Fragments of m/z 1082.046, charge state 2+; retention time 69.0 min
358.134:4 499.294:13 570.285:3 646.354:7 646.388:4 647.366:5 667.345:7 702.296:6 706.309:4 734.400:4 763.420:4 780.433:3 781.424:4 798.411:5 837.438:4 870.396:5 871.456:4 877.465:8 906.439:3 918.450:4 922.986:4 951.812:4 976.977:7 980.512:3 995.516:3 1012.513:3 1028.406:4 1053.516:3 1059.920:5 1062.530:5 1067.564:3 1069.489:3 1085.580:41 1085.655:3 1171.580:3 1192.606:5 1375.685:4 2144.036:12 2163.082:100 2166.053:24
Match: IVDQNPLGSAAGYGSSFPINR
Confidence: 0.90
Modifications: none; Theoretical neutral mass: 2162.0756 Da; Bond coverage: 9 of 20; Source protein: Argininosuccinate lyase (argH, A0A1J7BQQ0); Residues the ladder does not order: I1-D3, Q4-N5, S9-A10, A11-Y13, G14-S16, P18-R21
Assignments: 499.294 (y_4); 646.354 (y_5); 877.465 (y_8); 918.450 (y_18 2+); 570.285 (b_5); 667.345 (b_6); 780.433 (b_7); 837.438 (b_8); 995.516 (b_10); 2163.082 (parent)

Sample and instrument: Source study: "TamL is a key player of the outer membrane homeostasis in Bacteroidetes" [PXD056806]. Taxon: Flavobacterium johnsoniae. The study asks what the TamA-like lipoprotein TamL does in the Bacteroidota Flavobacterium johnsoniae, using an IPTG-controlled TamL depletion strain. Cells were grown with IPTG (TamL expressed) or without it (TamL depleted), and outer membrane fractions and outer membrane vesicles were compared by label-free proteomics, with lipidomics and pull-downs as further analyses. Sample details: medium: CYE medium. Proteolysis: trypsin. MS instrument: timsTOF Pro.